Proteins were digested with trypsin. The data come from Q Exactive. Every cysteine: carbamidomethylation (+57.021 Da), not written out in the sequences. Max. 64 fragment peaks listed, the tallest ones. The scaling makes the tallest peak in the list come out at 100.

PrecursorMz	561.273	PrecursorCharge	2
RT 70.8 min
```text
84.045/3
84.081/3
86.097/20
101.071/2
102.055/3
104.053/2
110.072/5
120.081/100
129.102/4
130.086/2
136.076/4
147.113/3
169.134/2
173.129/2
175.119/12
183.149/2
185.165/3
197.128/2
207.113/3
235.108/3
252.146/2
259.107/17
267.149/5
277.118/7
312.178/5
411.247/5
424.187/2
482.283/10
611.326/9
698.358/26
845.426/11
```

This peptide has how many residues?
The peptide is 9 residues long.

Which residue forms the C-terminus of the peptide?
R, arginine.

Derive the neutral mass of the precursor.
From (m/z − 1.00728) × 2 we get 1120.531 Da.

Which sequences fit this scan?
  [+42.0106]-SFFSEAVHR	99%

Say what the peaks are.
* 175.12 = y1
* 312.18 = y2
* 411.25 = y3
* 482.28 = y4
* 611.33 = y5
* 698.36 = y6
* 845.43 = y7
* 277.12 = b2
* 424.19 = b3
* 259.11 = b2-18
* 102.06 = a1
* 207.11 = internal-FS-28
* 235.11 = internal-FS
* 84.05 = imm. E-18
* 110.07 = imm. H
* 120.08 = imm. F

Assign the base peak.
mz=120.081; ion=imm. F; description=the immonium ion of phenylalanine

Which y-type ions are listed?
y1, y2, y3, y4, y5, y6 and y7.